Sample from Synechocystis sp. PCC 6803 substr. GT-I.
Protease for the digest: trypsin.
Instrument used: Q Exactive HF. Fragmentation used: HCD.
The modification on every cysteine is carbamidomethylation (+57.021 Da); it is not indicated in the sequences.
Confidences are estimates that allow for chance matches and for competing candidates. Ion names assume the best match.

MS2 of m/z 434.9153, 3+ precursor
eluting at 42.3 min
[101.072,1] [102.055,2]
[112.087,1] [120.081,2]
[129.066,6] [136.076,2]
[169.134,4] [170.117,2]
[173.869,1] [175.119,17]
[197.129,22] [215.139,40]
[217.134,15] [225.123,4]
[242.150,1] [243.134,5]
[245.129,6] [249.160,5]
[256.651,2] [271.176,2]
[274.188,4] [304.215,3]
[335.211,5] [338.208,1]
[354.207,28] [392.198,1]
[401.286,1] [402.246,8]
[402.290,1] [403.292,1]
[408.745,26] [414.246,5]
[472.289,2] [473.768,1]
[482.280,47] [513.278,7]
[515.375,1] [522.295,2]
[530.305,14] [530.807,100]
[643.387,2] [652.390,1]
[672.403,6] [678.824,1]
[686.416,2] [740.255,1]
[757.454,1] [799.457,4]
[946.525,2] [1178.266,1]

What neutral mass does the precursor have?
It comes to 1301.724 Da, via (m/z − 1.00728) × 3.

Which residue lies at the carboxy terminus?
R (arginine).

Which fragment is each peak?
175.119 y1, 414.246 y4, 335.211 y6^2, 408.745 y7^2, 482.280 y8^2, 530.807 y9^2, 354.207 y9^3, 243.134 b2, 652.390 y6-NH3, 799.457 y7-NH3, 946.525 y8-NH3, 473.768 y8-NH3^2, 522.295 y9-NH3^2, 225.123 b2-H2O, 102.055 a1, 215.139 a2, 217.134 int PF-CO, 245.129 int PF, 392.198 int PFF, 112.087 Imm-R-NH3, 120.081 Imm-F

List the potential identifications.
EIPFFVRPAAR, probability 99%